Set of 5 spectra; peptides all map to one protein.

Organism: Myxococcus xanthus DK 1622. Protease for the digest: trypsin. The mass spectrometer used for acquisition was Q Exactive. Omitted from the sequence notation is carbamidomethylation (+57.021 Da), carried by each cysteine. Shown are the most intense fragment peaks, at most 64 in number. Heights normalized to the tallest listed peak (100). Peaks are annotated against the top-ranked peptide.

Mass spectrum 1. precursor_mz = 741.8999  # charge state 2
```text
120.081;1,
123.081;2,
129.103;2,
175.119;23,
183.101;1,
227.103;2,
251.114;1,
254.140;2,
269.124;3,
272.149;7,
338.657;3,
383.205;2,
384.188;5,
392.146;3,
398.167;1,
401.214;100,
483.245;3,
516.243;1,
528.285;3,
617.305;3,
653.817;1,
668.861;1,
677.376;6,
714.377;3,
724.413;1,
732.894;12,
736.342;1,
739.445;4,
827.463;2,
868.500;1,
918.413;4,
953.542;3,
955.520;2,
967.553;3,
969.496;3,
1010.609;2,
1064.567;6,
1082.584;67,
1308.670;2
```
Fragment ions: 401.214 [y3] | 1082.584 [b9] | 175.119 [y1] | 732.894 [p-H2O(2+)] | 677.376 [y11(2+)] | 1064.567 [b9-H2O] | 384.188 [y3-NH3] | 714.377 [y6] | 967.553 [b8] | 269.124 [b2-NH3] | 528.285 [b4] | 827.463 [y7] | 383.205 [y3-H2O] | 1308.670 [b11] | 227.103 [int PE] | 955.520 [y8] | 868.500 [b7] | 398.167 [b3-NH3] | 516.243 [y4] | 668.861 [y11-NH3(2+)]
Candidate: EREIQIVVDPER
Assignment confidence: 0.99
Runners-up: none close

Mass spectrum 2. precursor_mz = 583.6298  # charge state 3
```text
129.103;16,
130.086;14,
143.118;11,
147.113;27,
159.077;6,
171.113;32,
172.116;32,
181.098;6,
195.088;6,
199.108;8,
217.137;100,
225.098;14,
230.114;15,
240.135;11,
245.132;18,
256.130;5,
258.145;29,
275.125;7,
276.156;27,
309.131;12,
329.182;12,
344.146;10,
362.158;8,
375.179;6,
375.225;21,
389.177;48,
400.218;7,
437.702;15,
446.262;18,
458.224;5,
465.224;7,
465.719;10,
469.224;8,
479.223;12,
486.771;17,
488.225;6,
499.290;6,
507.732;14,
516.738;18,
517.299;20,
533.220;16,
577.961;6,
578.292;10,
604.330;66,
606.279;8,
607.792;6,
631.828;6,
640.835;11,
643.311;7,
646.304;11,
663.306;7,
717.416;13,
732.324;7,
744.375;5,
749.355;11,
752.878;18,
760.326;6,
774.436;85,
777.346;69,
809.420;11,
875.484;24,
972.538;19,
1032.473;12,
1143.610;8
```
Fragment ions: 217.137 [a2] | 774.436 [y8] | 777.346 [b7] | 604.330 [y6] | 389.177 [b7(2+)] | 171.113 [int GI] | 258.145 [y2-H2O] | 147.113 [y1] | 276.156 [y2] | 875.484 [y9] | 375.225 [y3] | 517.299 [y5] | 972.538 [y10] | 245.132 [b2] | 516.738 [b10(2+)] | 752.878 [y15(2+)] | 446.262 [y4] | 486.771 [y10(2+)] | 129.103 [y1-H2O] | 437.702 [b8(2+)] | 230.114 [int SAA] | 507.732 [b10-H2O(2+)] | 130.086 [y1-NH3] | 225.098 [int SH] | 717.416 [y7] | 479.223 [b9-H2O(2+)] | 329.182 [int GISA] | 1032.473 [b10] | 309.131 [int HGN] | 809.420 [y16(2+)] | 640.835 [y13(2+)] | 749.355 [a7] | 143.118 [int GI-CO] | 344.146 [int SHH-H2O] | 578.292 [p-NH3(3+) M+1] | 199.108 [int PT] | 1143.610 [y12] | 606.279 [b5] | 469.224 [b4] | 362.158 [int SHH] | 663.306 [b6] | 275.125 [int HH] | 643.311 [b13-H2O(2+)] | 159.077 [int TG] | 760.326 [b7-NH3] | 577.961 [p-NH3(3+)] | 607.792 [b12-H2O(2+)] | 181.098 [int PT-H2O] | 195.088 [int HG] | 631.828 [y13-H2O(2+)] | 499.290 [y5-H2O] | 488.225 [b9(2+)] | 256.130 [int PTG]
Candidate: MLSHHGNPTGISAAVEK
Assignment confidence: 0.99
Runners-up: none close

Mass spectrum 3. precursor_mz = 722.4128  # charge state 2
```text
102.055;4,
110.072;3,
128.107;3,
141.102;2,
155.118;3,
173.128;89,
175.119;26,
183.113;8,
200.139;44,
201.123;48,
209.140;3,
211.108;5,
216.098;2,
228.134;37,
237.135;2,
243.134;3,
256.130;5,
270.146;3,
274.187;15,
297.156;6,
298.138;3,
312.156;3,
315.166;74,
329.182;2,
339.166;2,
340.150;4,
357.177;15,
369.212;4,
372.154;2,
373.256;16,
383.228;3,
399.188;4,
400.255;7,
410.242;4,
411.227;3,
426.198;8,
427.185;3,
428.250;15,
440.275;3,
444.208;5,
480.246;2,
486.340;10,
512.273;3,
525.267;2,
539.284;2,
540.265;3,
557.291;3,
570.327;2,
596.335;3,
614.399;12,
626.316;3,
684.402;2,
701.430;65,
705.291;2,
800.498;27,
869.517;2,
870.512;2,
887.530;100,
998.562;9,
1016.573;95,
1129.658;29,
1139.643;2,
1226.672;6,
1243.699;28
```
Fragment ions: 887.530 [y8] | 1016.573 [y9] | 173.128 [a2] | 315.166 [b3] | 701.430 [y6] | 201.123 [b2] | 200.139 [int IN-CO] | 228.134 [int IN] | 1129.658 [y10] | 1243.699 [y11] | 800.498 [y7] | 175.119 [y1] | 373.256 [y3] | 274.187 [y2] | 428.250 [b4] | 357.177 [int NLE] | 614.399 [y5] | 486.340 [y4] | 998.562 [y9-H2O] | 183.113 [b2-H2O] | 400.255 [a4] | 297.156 [b3-H2O] | 1226.672 [y11-NH3] | 444.208 [int NLES] | 410.242 [b4-H2O] | 102.055 [imm. E] | 298.138 [b3-NH3] | 557.291 [b5] | 243.134 [int LE] | 540.265 [b5-NH3] | 411.227 [b4-NH3] | 626.316 [b6-H2O] | 216.098 [int SQ] | 870.512 [y8-NH3] | 869.517 [y8-H2O] | 539.284 [b5-H2O] | 684.402 [y6-NH3] | 329.182 [int SQI] | 339.166 [int NLE-H2O]
Candidate: SINLESVSQIVVR
Assignment confidence: 0.99
Runners-up: none close

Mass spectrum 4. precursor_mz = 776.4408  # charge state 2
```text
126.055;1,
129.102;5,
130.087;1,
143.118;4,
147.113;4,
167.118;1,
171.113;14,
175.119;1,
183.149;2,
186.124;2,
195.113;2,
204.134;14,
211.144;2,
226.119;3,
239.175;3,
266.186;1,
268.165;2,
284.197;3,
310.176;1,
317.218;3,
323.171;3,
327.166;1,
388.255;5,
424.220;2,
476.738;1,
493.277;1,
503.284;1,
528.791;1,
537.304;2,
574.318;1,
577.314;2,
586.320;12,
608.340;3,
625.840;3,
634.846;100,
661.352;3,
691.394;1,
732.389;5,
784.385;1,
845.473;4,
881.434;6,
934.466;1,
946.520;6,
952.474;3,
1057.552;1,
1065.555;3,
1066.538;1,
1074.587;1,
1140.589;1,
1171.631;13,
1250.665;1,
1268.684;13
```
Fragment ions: 634.846 [y13(2+)] | 204.134 [y2] | 171.113 [b2] | 1268.684 [y13] | 1171.631 [y12] | 586.320 [y12(2+)] | 946.520 [y10] | 388.255 [y4] | 732.389 [y8] | 129.102 [y1-H2O] | 147.113 [y1] | 143.118 [a2] | 845.473 [y9] | 661.352 [y7] | 226.119 [int PQ] | 323.171 [int PPQ] | 317.218 [y3] | 625.840 [y13-H2O(2+)] | 284.197 [b3] | 608.340 [int PPQTLA] | 183.149 [int LP-CO] | 186.124 [y2-H2O] | 195.113 [int PP] | 577.314 [y12-H2O(2+)] | 211.144 [int LP] | 537.304 [int PPQTL] | 424.220 [int PPQT] | 528.791 [y11-H2O(2+)] | 130.087 [y1-NH3] | 167.118 [int PP-CO] | 1074.587 [y11] | 574.318 [y6] | 691.394 [y14(2+)] | 327.166 [int PQT] | 266.186 [b3-H2O] | 503.284 [y5] | 1057.552 [y11-NH3] | 1250.665 [y13-H2O]
Candidate: VALPPQTLASADALGK
Assignment confidence: 0.99
Runners-up: none close

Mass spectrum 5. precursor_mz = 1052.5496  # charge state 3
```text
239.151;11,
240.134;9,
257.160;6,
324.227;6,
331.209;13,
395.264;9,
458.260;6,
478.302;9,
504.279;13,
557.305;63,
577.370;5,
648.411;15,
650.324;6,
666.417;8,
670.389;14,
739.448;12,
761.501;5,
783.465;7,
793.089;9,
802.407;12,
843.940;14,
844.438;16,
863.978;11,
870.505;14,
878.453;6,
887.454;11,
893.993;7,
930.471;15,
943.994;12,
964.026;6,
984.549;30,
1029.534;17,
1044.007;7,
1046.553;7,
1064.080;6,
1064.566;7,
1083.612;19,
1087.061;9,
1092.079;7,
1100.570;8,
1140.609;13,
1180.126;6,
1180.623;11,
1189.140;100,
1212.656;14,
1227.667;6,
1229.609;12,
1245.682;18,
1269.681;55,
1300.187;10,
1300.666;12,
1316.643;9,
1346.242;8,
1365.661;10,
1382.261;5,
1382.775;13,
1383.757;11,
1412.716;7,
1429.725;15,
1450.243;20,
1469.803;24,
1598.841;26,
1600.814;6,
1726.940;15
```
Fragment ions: 557.305 [y5] | 1269.681 [y12] | 984.549 [y9] | 1598.841 [y15] | 1469.803 [y14] | 1450.243 [y28(2+)] | 1083.612 [y10] | 1029.534 [b10] | 844.438 [b16(2+) M+1] | 1726.940 [y16] | 1429.725 [b14] | 930.471 [b9] | 670.389 [y6] | 843.940 [b16(2+)] | 870.505 [y8] | 1212.656 [y11] | 1382.775 [y13] | 331.209 [y3] | 802.407 [b8] | 943.994 [b18(2+)] | 1229.609 [b12] | 863.978 [y16(2+)] | 887.454 [b17(2+)] | 239.151 [b2-H2O] | 1300.187 [b25(2+)] | 1316.643 [b13] | 240.134 [b2-NH3] | 1100.570 [b11] | 1412.716 [b14-NH3] | 783.465 [y7] | 1046.553 [p-H2O(3+)] | 458.260 [int ESIK] | 650.324 [b13-NH3(2+)] | 878.453 [b17-H2O(2+)] | 324.227 [int LLP] | 1064.080 [y20(2+)] | 257.160 [b2] | 964.026 [y18(2+)]
Candidate: KQSGSNTVQVAESIKESLGEVNSLLPEGVR
Assignment confidence: 0.90
Runners-up: none close

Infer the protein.
RND transporter, hydrophobe/amphiphile efflux-1 (HAE1) family (MXAN_2967, Q1D847).

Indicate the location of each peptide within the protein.
SINLESVSQIVVR (80-92), EREIQIVVDPER (178-189), KQSGSNTVQVAESIKESLGEVNSLLPEGVR (283-312), MLSHHGNPTGISAAVEK (485-501), VALPPQTLASADALGK (747-762).

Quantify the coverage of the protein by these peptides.
They cover 88 of 1046 residues (8%).